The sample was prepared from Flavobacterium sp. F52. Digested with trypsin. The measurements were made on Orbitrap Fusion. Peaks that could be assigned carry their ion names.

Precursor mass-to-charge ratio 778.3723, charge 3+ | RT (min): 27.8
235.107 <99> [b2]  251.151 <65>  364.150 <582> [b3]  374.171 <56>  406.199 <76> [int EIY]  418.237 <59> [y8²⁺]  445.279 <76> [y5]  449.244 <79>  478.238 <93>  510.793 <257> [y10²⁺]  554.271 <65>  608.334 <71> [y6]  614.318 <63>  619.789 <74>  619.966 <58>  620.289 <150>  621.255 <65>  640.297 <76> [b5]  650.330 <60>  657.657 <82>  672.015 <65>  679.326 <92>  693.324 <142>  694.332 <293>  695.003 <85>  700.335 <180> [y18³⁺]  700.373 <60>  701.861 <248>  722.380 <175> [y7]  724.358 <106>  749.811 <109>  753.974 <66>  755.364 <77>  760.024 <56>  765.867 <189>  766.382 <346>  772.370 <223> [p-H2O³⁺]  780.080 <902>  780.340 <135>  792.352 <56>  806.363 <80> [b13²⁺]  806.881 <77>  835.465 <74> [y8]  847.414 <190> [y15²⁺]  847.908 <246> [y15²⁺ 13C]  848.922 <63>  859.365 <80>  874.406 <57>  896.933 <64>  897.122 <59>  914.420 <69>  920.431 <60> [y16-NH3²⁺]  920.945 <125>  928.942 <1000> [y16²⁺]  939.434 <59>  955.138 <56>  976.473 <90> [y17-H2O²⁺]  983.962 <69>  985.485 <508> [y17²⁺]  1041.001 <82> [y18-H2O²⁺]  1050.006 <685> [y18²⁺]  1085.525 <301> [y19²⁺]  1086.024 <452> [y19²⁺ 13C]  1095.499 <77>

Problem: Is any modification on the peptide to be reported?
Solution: No, none.

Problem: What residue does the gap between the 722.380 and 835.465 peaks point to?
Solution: Here the gap is 113.085, a match for leucine or isoleucine (L/I) with its residue mass of 113.084.

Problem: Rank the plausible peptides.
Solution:
* YAEIYYEHEDGKINYAGLGK	confident, 99%